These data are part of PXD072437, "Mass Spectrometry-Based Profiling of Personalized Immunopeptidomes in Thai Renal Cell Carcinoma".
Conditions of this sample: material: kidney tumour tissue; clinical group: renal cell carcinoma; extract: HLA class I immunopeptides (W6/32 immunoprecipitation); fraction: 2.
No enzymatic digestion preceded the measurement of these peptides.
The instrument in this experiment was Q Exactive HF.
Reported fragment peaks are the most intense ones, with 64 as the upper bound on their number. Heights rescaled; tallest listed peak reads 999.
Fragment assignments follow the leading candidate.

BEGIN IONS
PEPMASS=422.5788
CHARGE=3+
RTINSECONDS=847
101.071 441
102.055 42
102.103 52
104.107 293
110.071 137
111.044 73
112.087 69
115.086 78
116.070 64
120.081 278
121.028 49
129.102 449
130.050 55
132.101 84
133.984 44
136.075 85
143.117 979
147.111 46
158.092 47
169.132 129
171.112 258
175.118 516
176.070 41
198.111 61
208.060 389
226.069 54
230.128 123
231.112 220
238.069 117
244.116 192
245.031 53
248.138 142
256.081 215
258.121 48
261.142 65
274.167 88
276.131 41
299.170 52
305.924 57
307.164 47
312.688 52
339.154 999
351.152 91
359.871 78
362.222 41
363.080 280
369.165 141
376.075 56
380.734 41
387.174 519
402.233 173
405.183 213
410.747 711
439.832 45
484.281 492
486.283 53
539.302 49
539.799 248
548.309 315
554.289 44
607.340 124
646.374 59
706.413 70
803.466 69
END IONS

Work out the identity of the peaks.
175.118	y1
312.688	y5²⁺
362.222	y6²⁺
410.747	y7²⁺
484.281	y8²⁺
548.309	y9²⁺
171.112	b2
299.170	b3
158.092	y1-NH3
607.340	y5-NH3
706.413	y6-NH3
803.466	y7-NH3
402.233	y7-NH3²⁺
539.799	y9-NH3²⁺
143.117	a2
248.138	int. QF-CO
276.131	int. QF
646.374	int. PVGRVH
101.071	imm. Q
110.071	imm. H
112.087	imm. R-NH3
120.081	imm. F

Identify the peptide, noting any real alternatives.
GLQFPVGRVHR, high

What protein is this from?
Histone H2A type 1-B/E (H2AC4, P04908), residues 23 to 33 (other genes whose proteins hold it: 11).

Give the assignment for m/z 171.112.
Identity of m/z 171.112: b2 - the first 2 residues (GL), charge 1+.